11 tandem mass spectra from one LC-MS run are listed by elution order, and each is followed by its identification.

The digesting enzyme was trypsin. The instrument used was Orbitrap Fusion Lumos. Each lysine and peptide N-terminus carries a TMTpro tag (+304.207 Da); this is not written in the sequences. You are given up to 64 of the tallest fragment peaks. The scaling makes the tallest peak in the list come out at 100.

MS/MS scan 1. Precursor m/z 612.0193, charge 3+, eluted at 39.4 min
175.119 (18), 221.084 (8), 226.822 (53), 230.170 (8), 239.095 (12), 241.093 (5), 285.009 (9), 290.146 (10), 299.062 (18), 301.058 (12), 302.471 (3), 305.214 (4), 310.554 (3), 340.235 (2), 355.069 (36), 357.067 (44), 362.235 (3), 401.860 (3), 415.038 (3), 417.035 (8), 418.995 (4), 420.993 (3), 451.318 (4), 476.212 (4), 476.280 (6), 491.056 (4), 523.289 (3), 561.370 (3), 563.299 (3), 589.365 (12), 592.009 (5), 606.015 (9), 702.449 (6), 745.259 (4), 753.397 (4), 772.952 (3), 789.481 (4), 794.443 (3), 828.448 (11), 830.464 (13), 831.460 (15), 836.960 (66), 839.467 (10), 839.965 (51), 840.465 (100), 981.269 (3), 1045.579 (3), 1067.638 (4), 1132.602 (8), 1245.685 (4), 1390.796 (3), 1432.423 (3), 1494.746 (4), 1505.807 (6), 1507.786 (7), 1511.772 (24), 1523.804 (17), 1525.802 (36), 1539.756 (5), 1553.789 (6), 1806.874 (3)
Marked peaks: 175.119: y1; 290.146: y2; 305.214: whole tag; 362.235: b1; 476.212: y4; 476.280: b2; 523.289: y6²⁺; 561.370: a3; 589.365: b3; 606.015: prec-H2O³⁺; 702.449: b4; 772.952: b9²⁺; 789.481: b5; 830.464: b10²⁺; 1045.579: y6; 1132.602: y7; 1245.685: y8
Match: GNLISHKGEDR
ID confidence: probable
Alternative assignments: none

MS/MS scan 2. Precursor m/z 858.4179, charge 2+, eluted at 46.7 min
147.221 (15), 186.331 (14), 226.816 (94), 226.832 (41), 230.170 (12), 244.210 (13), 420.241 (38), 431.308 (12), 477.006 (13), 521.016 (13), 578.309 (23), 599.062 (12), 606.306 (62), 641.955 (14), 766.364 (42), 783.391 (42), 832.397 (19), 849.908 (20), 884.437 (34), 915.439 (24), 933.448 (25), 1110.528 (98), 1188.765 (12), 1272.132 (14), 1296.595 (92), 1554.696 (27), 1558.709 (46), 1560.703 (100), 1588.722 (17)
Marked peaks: 420.241: b1; 578.309: a3; 606.306: b3; 766.364: y6-NH3; 783.391: y6; 832.397: b5; 849.908: prec-NH3²⁺; 884.437: y7; 915.439: b6-H2O; 933.448: b6; 1110.528: y9; 1296.595: y11
Match: DGEPETPPNNWR
ID confidence: probable
Alternative assignments: none

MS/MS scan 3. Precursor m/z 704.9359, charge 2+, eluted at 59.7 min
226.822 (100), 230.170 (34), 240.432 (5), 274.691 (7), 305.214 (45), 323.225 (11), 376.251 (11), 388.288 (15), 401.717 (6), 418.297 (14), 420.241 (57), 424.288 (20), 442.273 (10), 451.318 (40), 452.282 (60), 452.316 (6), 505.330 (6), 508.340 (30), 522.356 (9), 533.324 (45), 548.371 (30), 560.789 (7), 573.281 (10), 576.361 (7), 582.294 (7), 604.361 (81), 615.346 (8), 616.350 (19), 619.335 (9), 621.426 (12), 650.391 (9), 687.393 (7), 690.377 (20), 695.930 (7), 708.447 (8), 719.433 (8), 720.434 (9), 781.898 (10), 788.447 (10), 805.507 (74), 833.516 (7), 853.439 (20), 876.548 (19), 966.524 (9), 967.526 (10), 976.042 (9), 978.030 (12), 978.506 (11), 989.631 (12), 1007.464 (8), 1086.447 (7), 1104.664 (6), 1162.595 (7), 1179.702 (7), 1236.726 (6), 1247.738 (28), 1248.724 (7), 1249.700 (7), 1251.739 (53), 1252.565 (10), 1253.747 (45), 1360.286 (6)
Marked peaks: 305.214: whole tag; 420.241: b1; 451.318: y1; 505.330: a2; 508.340: y2; 533.324: b2; 576.361: a3; 604.361: b3; 621.426: y3; 695.930: prec-H2O²⁺; 788.447: b5; 805.507: y5; 876.548: y6; 989.631: y7
Match: DIAPSLGK
ID confidence: secure
Alternative assignments: none

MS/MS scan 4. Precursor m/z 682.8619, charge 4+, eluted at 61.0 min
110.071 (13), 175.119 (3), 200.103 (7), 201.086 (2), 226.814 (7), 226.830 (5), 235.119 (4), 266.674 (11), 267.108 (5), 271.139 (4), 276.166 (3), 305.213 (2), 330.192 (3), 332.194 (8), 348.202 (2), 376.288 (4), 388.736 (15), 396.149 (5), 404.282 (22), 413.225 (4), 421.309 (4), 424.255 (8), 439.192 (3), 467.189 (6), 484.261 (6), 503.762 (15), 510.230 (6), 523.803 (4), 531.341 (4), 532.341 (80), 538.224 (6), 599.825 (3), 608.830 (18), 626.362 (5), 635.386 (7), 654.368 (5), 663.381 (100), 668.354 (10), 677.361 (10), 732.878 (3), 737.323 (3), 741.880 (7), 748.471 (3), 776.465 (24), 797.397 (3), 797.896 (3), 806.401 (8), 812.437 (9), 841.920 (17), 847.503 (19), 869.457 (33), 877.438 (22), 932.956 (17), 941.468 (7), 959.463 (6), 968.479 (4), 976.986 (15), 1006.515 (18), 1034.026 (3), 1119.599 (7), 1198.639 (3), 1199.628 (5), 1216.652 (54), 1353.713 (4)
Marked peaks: 110.071: Imm-H; 175.119: y1; 200.103: AQ internal; 201.086: AE internal; 235.119: HP internal; 267.108: EH internal; 271.139: AQA internal; 276.166: y2; 305.213: whole tag; 348.202: HPL internal; 376.288: a1; 396.149: EEH internal; 404.282: b1; 413.225: y3; 467.189: AEEH internal; 484.261: y4; 503.762: y10²⁺; 532.341: b2; 599.825: y12-H2O²⁺; 608.830: y12²⁺; 635.386: a3; 654.368: y6; 663.381: b3; 668.354: y13-H2O²⁺; 677.361: y13²⁺; 732.878: y14-H2O²⁺; 741.880: y14²⁺; 748.471: a4; 776.465: b4; 797.397: y15-H2O²⁺; 797.896: y15-NH3²⁺; 806.401: y15²⁺; 812.437: y8; 841.920: y16²⁺; 847.503: b5; 869.457: y9; 877.438: y17²⁺; 932.956: y18-NH3²⁺; 941.468: y18²⁺; 968.479: y19-NH3²⁺; 976.986: y19²⁺; 1006.515: y10; 1119.599: y11; 1198.639: y12-H2O; 1199.628: y12-NH3; 1216.652: y12; 1353.713: y13
Match: VQMLAQAAEEHPLHGGTGIAHTR
ID confidence: secure
Alternative assignments: none

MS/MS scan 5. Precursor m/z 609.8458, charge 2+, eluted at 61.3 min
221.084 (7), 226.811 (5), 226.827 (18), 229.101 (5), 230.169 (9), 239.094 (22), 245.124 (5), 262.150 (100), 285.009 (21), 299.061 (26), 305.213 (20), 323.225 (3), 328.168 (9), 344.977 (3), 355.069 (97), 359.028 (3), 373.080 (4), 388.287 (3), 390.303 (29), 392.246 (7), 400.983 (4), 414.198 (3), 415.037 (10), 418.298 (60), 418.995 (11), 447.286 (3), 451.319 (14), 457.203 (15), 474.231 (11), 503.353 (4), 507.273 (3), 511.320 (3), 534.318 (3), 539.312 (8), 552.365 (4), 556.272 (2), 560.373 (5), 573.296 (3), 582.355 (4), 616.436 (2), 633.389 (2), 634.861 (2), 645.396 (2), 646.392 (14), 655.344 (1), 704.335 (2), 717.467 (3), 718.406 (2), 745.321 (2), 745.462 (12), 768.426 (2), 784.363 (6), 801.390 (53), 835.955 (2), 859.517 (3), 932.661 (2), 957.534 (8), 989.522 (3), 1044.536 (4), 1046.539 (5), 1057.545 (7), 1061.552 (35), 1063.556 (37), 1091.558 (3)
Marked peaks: 229.101: PM internal; 245.124: y2-NH3; 262.150: y2; 305.213: whole tag; 328.168: PMV internal; 390.303: a1; 418.298: b1; 457.203: y4-NH3; 474.231: y4; 556.272: y5-NH3; 573.296: y5; 646.392: b3; 704.335: y6; 717.467: a4; 745.462: b4; 784.363: y7-NH3; 801.390: y7; 957.534: b6
Match: IPMVPDSR
ID confidence: secure
Alternative assignments: none

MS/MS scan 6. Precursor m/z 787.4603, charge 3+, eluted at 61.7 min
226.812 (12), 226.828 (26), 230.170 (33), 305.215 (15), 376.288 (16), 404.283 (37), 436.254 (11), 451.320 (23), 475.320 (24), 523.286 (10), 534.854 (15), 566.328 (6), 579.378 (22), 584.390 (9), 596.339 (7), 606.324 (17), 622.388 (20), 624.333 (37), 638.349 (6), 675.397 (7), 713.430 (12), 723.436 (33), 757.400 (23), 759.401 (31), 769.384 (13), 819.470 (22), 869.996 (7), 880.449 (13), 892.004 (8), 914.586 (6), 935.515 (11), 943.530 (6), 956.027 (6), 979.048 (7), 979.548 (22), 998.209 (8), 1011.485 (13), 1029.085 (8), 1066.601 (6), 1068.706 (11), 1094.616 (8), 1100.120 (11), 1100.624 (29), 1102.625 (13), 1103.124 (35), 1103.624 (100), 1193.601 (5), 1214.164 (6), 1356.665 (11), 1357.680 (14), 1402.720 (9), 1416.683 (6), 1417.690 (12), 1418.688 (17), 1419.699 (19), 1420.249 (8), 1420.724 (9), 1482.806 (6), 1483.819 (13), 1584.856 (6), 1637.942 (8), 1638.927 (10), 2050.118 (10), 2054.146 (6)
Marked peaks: 305.215: whole tag; 376.288: a1; 404.283: b1; 451.320: y1; 475.320: b2; 534.854: y5²⁺; 579.378: y3; 584.390: y6²⁺; 622.388: b3; 713.430: y8²⁺; 723.436: b4; 819.470: y10²⁺; 869.996: y11²⁺; 935.515: b6; 943.530: y12²⁺; 979.048: y13²⁺; 1068.706: y5; 1193.601: b8; 1637.942: y10
Match: VAFTPDEEVGKGAK
ID confidence: secure
Alternative assignments: none

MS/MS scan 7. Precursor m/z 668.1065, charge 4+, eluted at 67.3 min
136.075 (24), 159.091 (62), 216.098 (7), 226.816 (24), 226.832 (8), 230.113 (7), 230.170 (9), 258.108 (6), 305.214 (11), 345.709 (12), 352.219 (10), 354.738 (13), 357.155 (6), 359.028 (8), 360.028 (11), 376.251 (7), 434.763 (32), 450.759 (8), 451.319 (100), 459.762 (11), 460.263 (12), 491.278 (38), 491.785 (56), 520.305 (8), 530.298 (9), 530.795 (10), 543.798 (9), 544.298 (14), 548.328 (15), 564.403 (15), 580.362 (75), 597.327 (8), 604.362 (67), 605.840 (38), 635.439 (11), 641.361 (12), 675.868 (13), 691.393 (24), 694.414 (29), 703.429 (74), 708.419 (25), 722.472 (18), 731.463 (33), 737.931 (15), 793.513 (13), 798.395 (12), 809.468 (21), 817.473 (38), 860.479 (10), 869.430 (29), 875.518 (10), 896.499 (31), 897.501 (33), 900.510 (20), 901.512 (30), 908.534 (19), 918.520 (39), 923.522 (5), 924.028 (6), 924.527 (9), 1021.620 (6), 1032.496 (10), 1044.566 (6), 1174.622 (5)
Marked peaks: 136.075: Imm-Y; 305.214: whole tag; 354.738: y3²⁺; 451.319: y1; 520.305: b2; 694.414: y10²⁺; 737.931: y11²⁺; 798.395: b4; 869.430: b5; 1032.496: b6
Match: TNYDAYYSPGSPLLDTRK
ID confidence: probable
Alternative assignments: none
Likely also present: ADLVNTWSTQEK (3+, m/z 667.37): 491.278: b2; 580.362: y2; 604.362: b3; 703.429: b4; 708.419: y3; 809.468: y4; 817.473: b5; 896.499: y5; 918.520: b6

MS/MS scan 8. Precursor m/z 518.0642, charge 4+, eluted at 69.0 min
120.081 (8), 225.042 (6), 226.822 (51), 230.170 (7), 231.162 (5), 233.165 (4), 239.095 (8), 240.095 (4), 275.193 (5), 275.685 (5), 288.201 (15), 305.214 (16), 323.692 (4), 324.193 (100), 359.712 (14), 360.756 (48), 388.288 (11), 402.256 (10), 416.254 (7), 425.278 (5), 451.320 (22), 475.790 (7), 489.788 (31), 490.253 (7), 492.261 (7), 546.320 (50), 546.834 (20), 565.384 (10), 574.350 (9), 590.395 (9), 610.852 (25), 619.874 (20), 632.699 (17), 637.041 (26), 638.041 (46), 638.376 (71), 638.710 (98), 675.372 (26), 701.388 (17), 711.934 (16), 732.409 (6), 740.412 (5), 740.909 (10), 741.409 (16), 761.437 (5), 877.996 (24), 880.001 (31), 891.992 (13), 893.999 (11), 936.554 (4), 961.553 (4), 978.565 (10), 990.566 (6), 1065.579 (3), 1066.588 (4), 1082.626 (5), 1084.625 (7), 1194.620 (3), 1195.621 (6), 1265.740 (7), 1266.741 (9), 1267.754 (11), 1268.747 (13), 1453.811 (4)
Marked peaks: 120.081: Imm-F; 231.162: b1²⁺; 305.214: whole tag; 324.193: b3²⁺; 359.712: b4²⁺; 360.756: y3²⁺; 416.254: b5²⁺; 425.278: y4²⁺; 451.320: y1; 489.788: b6²⁺; 590.395: y2-NH3; 610.852: b8²⁺; 619.874: y7²⁺; 675.372: b9²⁺; 701.388: b4-NH3; 711.934: y9²⁺; 978.565: b6
Match: RADAIFIEELRK
ID confidence: secure
Alternative assignments: none

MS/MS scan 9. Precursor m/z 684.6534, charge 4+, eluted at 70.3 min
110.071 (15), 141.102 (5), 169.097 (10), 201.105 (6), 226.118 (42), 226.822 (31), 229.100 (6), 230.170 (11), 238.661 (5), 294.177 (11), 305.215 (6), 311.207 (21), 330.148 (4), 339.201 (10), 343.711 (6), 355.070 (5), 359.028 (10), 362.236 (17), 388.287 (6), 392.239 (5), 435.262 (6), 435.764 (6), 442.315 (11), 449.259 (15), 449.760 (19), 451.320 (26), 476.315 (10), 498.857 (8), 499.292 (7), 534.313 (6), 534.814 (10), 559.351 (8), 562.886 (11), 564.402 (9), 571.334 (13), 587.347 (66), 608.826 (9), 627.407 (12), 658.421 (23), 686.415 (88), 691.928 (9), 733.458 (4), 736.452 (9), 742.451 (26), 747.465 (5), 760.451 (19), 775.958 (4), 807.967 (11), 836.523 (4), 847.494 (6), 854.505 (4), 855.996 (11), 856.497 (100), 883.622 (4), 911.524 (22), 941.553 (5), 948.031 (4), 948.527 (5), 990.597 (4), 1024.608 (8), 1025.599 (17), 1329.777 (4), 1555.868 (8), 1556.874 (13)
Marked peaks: 141.102: PA-CO internal; 169.097: PA internal; 201.105: PM-CO internal; 226.118: PQ internal; 229.100: PM internal; 305.215: whole tag; 330.148: PMT internal; 339.201: PAGL internal; 362.236: b1; 442.315: y2²⁺; 451.320: y1; 498.857: y3²⁺; 559.351: a3; 562.886: y4²⁺; 571.334: y9³⁺; 587.347: b3; 627.407: y5²⁺; 658.421: a4; 686.415: b4; 691.928: y6²⁺; 742.451: y7²⁺; 807.967: y8²⁺; 847.494: y9-H2O²⁺; 854.505: b6; 856.497: y9²⁺; 883.622: y2; 911.524: b7; 941.553: y11²⁺; 1024.608: b8; 1025.599: y13²⁺
Match: GPQVPAGLPMTEEQLKK
ID confidence: secure
Alternative assignments: none

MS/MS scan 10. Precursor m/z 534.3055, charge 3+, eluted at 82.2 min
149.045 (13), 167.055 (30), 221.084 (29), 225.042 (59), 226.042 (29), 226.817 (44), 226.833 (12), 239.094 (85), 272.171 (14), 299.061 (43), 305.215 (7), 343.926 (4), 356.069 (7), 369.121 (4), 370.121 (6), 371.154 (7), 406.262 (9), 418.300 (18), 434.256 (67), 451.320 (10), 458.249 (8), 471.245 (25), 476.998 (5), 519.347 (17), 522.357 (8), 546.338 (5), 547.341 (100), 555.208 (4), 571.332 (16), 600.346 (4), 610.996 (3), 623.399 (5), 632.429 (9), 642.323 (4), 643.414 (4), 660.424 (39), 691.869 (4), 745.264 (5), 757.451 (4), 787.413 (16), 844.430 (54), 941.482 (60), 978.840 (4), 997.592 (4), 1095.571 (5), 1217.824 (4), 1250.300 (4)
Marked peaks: 272.171: y2; 305.215: whole tag; 371.154: PGSE internal; 406.262: a1; 434.256: b1; 458.249: y3; 471.245: y8²⁺; 519.347: a2; 547.341: b2; 571.332: y4; 632.429: a3; 660.424: b3; 787.413: y6; 844.430: y7; 941.482: y8
Match: ELIPGSELWPR
ID confidence: secure
Alternative assignments: none

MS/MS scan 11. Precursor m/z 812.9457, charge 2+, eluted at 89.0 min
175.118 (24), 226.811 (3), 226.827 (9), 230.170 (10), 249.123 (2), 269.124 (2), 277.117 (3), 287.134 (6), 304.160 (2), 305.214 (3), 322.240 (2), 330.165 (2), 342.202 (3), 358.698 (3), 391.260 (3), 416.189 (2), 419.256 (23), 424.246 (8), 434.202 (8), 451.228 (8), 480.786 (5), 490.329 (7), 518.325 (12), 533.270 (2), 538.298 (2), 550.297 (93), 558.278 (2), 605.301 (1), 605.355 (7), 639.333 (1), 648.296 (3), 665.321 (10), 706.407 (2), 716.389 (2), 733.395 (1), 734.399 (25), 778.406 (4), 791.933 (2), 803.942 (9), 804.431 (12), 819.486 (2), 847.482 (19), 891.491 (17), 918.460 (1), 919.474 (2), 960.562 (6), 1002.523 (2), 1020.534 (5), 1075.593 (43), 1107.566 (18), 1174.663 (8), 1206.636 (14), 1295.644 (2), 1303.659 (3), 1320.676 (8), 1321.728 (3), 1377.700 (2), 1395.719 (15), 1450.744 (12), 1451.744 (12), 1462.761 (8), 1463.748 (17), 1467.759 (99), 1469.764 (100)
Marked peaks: 175.118: y1; 249.123: FE-CO internal; 277.117: FE internal; 287.134: y2-NH3; 304.160: y2; 305.214: whole tag; 330.165: SEL internal; 342.202: LLD internal; 391.260: a1; 419.256: b1; 434.202: y3-NH3; 451.228: y3; 490.329: a2; 518.325: b2; 533.270: y4-NH3; 550.297: y4; 605.355: b3; 648.296: y5-NH3; 665.321: y5; 706.407: a4; 716.389: b4-H2O; 734.399: b4; 778.406: y6; 803.942: prec-H2O²⁺; 804.431: prec-NH3²⁺; 819.486: a5; 847.482: b5; 891.491: y7; 960.562: b6; 1002.523: y8-H2O; 1020.534: y8; 1075.593: b7; 1107.566: y9; 1174.663: b8; 1206.636: y10; 1321.728: b9
Match: NVSELLDVFER
ID confidence: secure
Alternative assignments: none